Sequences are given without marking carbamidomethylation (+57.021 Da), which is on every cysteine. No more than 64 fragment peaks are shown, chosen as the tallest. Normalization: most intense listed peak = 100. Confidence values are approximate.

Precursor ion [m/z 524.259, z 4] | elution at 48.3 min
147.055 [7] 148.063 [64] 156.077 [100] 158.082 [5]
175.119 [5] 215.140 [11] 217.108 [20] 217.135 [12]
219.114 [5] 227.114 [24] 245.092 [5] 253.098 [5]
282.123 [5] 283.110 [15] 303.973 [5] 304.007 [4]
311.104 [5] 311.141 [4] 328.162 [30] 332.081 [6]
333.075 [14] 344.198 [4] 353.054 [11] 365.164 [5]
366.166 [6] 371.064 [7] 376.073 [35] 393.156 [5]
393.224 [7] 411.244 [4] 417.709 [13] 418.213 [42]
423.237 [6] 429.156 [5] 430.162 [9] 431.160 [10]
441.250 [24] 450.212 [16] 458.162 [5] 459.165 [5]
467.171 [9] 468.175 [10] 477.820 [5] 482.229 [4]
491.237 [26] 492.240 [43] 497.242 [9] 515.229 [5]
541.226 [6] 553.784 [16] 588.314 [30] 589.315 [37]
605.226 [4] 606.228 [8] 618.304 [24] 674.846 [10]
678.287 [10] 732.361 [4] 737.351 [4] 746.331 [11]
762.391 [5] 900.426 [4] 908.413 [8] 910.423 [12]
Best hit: KGESQTDIEIAREEDFAR - 0.90
PTMs: none | Formula: C87H140N26O34 | Theoretical neutral mass: 2093.0025 Da | Cleavages seen: 7 of 17 | Protein: T-complex protein 1 subunit gamma (cct3, Q8JHI7) | Residues: 248-265 | Protein's organism: Danio rerio
What each peak is:
147.055 [7][?] 148.063 [64][?] 156.077 [100][?] 158.082 [5][?]
175.119 [5][y1] 215.140 [11][?] 217.108 [20][?] 217.135 [12][?]
219.114 [5][?] 227.114 [24][?] 245.092 [5][?] 253.098 [5][?]
282.123 [5][?] 283.110 [15][?] 303.973 [5][?] 304.007 [4][?]
311.104 [5][?] 311.141 [4][?] 328.162 [30][?] 332.081 [6][?]
333.075 [14][?] 344.198 [4][?] 353.054 [11][?] 365.164 [5][?]
366.166 [6][?] 371.064 [7][?] 376.073 [35][?] 393.156 [5][?]
393.224 [7][y3] 411.244 [4][?] 417.709 [13][?] 418.213 [42][?]
423.237 [6][?] 429.156 [5][?] 430.162 [9][?] 431.160 [10][?]
441.250 [24][?] 450.212 [16][?] 458.162 [5][?] 459.165 [5][?]
467.171 [9][?] 468.175 [10][?] 477.820 [5][?] 482.229 [4][?]
491.237 [26][?] 492.240 [43][?] 497.242 [9][y8^2] 515.229 [5][?]
541.226 [6][?] 553.784 [16][y9^2] 588.314 [30][?] 589.315 [37][?]
605.226 [4][?] 606.228 [8][?] 618.304 [24][y10^2] 674.846 [10][y11^2]
678.287 [10][?] 732.361 [4][y12^2] 737.351 [4][?] 746.331 [11][b7]
762.391 [5][?] 900.426 [4][?] 908.413 [8][?] 910.423 [12][?]

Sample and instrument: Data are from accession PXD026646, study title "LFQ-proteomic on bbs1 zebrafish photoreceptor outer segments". The material is from Danio rerio. Conditions of this sample: material: photoreceptor outer segments (retina); genotype: bbs1 knockout; time: adult, 5 months; extract: sucrose gradient enriched outer segments. Protease for the digest: trypsin. Mass spectrometer Q Exactive HF, fragmentation HCD.